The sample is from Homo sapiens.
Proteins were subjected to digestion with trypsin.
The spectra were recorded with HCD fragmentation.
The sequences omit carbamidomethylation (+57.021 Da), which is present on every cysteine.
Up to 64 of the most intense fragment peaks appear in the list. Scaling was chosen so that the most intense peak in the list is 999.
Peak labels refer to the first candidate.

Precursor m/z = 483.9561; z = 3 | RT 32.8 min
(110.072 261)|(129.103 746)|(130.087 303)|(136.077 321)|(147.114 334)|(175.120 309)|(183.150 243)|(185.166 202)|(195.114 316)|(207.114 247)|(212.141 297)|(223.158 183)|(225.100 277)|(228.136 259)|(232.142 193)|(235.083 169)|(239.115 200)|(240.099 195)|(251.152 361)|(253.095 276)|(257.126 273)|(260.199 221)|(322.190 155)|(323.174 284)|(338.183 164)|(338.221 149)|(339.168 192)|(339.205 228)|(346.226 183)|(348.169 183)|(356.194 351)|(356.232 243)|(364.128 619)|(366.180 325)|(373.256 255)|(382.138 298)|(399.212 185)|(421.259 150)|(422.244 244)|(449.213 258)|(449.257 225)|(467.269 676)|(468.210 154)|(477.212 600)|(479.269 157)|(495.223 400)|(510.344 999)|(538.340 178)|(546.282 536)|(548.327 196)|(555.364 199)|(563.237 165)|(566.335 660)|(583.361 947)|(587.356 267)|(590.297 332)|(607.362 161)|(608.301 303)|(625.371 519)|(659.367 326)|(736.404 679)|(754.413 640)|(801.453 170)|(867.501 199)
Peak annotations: 110.072 imm(H), 129.103 y1-H2O, 130.087 y1-NH3, 147.114 y1, 260.199 y2, 338.221 b3-H2O, 339.205 b3-NH3, 356.194 internal VQQ, 356.232 b3, 364.128 internal EN(+0.98)H-H2O, 366.180 internal N(+0.98)HI, 382.138 internal EN(+0.98)H, 467.269 b4-NH3, 495.223 internal IEN(+0.98)H, 510.344 y4, 555.364 a5, 566.335 b5-NH3, 583.361 b5, 625.371 y5, 736.404 y6-H2O, 754.413 y6, 867.501 y7
Peptide: KVQQVIEN(+0.98)HILK
Estimated confidence: 0.99
Mods: deamidation on N8; Formula: C65H112N18O19; Theoretical neutral mass: 1448.8351 Da; Error: +7.8 ppm; Intensity explained: 49%; Organism: Homo sapiens; Residues whose order the peaks leave open: K1-Q3, Q4-V5, H9-I10